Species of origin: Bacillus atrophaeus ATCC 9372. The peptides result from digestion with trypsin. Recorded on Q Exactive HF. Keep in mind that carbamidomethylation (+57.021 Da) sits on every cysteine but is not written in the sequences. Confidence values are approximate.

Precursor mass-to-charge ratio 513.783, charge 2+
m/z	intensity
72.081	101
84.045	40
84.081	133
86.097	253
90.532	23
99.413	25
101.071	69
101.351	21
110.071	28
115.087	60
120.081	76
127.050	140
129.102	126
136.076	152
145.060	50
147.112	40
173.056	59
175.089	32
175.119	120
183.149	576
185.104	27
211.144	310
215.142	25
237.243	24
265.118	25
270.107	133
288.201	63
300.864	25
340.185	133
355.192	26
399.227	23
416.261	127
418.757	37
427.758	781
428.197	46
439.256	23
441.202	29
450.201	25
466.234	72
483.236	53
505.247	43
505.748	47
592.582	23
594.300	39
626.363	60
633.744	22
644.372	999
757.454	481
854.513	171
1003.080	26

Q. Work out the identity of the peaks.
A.
* 175.119 = y1 +R
* 288.201 = y2 +I
* 416.261 = y3 +Q
* 644.372 = y5 +EV
* 757.454 = y6 +L
* 854.513 = y7 +P
* 427.758 = y7++
* 173.056 = b2 +GD
* 270.107 = b3 +P
* 626.363 = y5-H2O
* 418.757 = y7-H2O++
* 145.060 = a2
* 183.149 = int. PL-CO
* 211.144 = int. PL
* 340.185 = int. PLE
* 439.256 = int. PLEV
* 72.081 = imm V
* 84.045 = imm E-H2O
* 86.097 = imm L/I
* 101.071 = imm Q

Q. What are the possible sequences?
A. GDPLEVQIR
Estimated confidence: 0.99
Also possible: none close

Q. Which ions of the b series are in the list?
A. b2 and b3.

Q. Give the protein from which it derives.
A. GTP pyrophosphokinase (BATR1942_11530, A0ABM5LZJ3), residues 320 to 328.

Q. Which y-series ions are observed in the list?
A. y1, y2, y3, y5, y6 and y7.